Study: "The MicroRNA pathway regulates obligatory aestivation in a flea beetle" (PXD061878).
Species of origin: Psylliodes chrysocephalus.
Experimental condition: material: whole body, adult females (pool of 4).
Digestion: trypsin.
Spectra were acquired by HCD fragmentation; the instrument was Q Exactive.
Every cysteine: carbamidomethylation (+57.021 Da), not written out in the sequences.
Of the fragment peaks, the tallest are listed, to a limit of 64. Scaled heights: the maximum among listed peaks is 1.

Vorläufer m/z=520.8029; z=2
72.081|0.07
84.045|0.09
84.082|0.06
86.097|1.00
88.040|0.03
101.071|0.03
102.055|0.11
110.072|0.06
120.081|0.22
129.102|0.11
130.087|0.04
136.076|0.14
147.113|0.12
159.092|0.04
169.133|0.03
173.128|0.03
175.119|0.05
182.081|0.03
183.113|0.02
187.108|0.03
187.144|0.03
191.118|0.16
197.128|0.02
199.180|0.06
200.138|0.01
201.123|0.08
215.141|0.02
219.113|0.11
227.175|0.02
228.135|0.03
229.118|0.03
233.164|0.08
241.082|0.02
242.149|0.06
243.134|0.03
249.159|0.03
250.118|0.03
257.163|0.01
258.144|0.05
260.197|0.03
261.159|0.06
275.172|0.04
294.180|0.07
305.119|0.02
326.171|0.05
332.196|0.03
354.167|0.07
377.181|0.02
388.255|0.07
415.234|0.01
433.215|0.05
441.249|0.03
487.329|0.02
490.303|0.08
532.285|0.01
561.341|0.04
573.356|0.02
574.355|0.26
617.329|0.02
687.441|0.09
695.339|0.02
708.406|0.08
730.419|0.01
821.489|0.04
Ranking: {"[-17.0265]-QEIISVLQK": "very strong"}
Theoretical neutral mass: 1039.5914 Da; Bonds covered: 7 of 8; Protein: KASH domain-containing protein (PSYICH_LOCUS12718, A0A9P0D983); Residues: 188-196; Species: Psylliodes chrysocephalus
Assignments:
72.081  imm V
84.045  a1
84.082  imm K-NH3
86.097  imm L/I
101.071  imm Q
102.055  imm E
129.102  y1-H2O
130.087  y1-NH3
147.113  y1
173.128  internal IS-CO
183.113  internal IS-H2O
187.108  internal SV
199.180  internal II-CO
201.123  internal IS
215.141  internal EI-CO
227.175  internal II
241.082  b2
242.149  internal LQ
243.134  internal EI
257.163  y2-H2O
258.144  y2-NH3
275.172  y2
326.171  a3
354.167  b3
388.255  y3
487.329  y4
574.355  y5
687.441  y6